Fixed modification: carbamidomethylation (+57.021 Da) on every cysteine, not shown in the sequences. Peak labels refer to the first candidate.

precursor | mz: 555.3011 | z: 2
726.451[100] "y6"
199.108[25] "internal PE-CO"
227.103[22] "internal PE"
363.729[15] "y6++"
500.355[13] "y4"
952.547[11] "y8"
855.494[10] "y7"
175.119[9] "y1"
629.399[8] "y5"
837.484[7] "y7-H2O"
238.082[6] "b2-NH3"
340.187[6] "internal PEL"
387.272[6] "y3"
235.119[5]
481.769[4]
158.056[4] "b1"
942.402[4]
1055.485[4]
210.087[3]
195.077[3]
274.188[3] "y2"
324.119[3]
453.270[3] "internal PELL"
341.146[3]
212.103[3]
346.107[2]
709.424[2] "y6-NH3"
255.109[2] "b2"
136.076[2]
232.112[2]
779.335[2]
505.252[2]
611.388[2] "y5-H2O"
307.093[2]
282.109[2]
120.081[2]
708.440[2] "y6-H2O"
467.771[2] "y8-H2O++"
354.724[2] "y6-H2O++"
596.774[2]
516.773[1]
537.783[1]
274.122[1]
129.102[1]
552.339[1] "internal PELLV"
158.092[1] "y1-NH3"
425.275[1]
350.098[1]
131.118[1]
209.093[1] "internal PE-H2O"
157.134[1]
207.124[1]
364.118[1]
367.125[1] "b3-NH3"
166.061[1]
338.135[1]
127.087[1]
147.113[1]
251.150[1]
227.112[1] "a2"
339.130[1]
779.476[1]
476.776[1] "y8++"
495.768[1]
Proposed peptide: [Carbamyl]-NPEPELLVR
ID confidence: 0.99
Other candidates: n/a
Modified residues: carbamylation on the N-terminus
Molecular formula: C48H80N14O16
Monoisotopic mass: 1108.5877 Da
Precursor mass error: -0.0 ppm
Intensity explained: 79%
Cleavages seen: 8 of 8
From protein: Neutral alpha-glucosidase AB (GANAB, Q14697)
Organism: Homo sapiens
Neutral mass: 1108.588 Da
Order taken from the database: none

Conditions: organism=Homo sapiens. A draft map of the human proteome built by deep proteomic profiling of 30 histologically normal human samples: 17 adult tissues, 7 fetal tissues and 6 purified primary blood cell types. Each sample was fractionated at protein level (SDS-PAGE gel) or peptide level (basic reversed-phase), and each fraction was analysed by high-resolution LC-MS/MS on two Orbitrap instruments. The sample: clinical group: histologically normal; time: adult; material: monocytes; extract: basic reversed-phase peptide fractionation; method: basic reversed-phase fractionation, LTQ Orbitrap Elite; fraction: 22. Proteins were subjected to digestion with trypsin. Note that fragmentation was by HCD.